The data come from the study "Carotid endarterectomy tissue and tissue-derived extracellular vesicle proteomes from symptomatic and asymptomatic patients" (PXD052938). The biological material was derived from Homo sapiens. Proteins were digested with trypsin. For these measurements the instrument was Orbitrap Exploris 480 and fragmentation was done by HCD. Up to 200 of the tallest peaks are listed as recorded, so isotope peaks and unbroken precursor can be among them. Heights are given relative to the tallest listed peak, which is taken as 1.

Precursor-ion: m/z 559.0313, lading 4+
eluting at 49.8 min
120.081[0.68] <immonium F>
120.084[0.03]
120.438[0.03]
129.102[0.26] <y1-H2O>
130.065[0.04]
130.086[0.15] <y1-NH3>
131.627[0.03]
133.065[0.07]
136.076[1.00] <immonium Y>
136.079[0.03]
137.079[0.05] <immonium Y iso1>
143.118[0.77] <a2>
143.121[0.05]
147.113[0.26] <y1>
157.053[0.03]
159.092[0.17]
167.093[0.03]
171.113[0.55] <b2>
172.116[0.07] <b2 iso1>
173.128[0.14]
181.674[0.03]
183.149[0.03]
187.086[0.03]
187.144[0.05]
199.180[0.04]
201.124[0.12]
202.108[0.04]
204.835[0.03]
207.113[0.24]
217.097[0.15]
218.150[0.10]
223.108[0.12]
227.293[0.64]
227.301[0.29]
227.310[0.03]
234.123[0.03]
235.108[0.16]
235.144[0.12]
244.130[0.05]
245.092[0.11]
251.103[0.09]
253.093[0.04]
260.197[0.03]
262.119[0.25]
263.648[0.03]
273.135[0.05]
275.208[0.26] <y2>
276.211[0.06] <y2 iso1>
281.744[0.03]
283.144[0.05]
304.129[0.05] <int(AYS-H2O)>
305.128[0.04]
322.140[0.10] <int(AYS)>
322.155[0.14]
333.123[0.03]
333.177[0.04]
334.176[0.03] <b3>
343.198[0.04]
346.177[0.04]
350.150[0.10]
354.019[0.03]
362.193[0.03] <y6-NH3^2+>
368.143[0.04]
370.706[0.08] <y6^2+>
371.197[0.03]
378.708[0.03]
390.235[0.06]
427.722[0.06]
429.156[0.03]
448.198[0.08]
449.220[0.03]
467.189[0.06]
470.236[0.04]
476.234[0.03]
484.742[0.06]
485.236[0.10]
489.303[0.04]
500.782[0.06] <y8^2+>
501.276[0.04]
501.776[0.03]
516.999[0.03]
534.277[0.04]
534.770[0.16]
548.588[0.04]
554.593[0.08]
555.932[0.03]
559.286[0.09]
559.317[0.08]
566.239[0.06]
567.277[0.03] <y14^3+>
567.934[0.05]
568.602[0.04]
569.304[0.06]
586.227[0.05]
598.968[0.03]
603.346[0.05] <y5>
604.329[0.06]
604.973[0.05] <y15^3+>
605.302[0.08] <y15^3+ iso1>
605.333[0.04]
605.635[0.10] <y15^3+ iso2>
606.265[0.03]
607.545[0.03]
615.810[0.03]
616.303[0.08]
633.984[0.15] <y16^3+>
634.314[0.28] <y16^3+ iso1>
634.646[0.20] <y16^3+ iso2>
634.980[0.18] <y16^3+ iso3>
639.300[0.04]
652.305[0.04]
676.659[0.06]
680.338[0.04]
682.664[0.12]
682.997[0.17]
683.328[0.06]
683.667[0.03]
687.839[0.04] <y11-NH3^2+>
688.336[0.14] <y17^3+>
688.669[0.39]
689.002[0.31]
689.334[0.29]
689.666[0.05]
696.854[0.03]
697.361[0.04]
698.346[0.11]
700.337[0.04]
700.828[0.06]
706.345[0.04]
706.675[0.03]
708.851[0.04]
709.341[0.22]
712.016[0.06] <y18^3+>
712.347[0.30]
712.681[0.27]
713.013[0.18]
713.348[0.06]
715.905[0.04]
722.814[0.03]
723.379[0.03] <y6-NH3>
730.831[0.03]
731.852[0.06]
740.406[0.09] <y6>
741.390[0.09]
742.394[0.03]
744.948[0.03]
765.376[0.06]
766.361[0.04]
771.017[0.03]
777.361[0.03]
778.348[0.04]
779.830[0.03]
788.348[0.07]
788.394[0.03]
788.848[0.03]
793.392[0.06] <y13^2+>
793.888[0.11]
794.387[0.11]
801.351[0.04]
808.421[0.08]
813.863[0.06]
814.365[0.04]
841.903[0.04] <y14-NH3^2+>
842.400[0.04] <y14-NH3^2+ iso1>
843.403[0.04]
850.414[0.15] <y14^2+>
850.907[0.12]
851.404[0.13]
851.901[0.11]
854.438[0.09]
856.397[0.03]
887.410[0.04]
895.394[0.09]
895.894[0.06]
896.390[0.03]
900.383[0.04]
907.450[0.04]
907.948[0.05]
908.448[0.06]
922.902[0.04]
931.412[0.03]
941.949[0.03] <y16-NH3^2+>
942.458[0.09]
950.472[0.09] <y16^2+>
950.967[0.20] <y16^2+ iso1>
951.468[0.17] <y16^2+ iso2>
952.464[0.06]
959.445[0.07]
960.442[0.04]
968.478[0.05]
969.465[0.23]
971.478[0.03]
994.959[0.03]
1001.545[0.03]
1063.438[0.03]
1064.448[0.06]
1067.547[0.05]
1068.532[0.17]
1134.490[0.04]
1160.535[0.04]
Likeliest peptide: VAYSLNGHEFDFIHDVNKK, probability 0.99
Chemical formula: C102H149N27O30
Calculated monoisotopic mass: 2232.0964 Da
Mass error: -0.1 ppm
Species: Homo sapiens
Observed mass: 2232.096 Da